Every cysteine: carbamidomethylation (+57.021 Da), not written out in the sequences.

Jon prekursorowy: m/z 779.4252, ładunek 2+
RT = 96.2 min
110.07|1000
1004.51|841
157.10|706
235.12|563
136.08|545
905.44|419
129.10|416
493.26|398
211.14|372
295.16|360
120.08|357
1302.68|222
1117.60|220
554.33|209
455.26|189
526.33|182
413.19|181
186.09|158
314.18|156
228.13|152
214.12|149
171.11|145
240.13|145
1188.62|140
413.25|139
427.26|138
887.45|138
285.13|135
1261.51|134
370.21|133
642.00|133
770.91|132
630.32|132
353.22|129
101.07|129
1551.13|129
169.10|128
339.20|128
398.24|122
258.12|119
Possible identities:
1. VGVGGALVQFHPTYL, firm, 99%
Molecular formula: C74H112N18O19; Calculated mass: 1556.8351 Da; Error: +0.5 ppm; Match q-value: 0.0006
Peaks accounted for: 295.16 y2 +YL | 493.26 y4 +PT | 630.32 y5 +H | 905.44 y7 +QF | 1004.51 y8 +V | 1117.60 y9 +L | 1188.62 y10 +A | 1302.68 y12 +GG | 157.10 b2 +VG | 370.21 b5 +VGG | 554.33 b7 +AL | 129.10 a2 | 526.33 a7 | 770.91 p-NH3^2 | 186.09 internal-GGA | 214.12 internal-GVG | 228.13 internal-VQ | 235.12 internal-HP | 285.13 internal-FH | 413.19 internal-QFH | 101.07 immonium Q | 110.07 immonium H | 120.08 immonium F | 136.08 immonium Y

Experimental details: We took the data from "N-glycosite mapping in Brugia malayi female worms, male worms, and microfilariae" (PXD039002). Species of origin: Brugia malayi. Recorded for this sample: material: whole worms; time: adult female; treatment: PNGase F deglycosylation in 18O water; extract: total tryptic peptides (no enrichment). Cleavage enzyme: trypsin. Acquisition details: instrument Q Exactive, fragmentation HCD.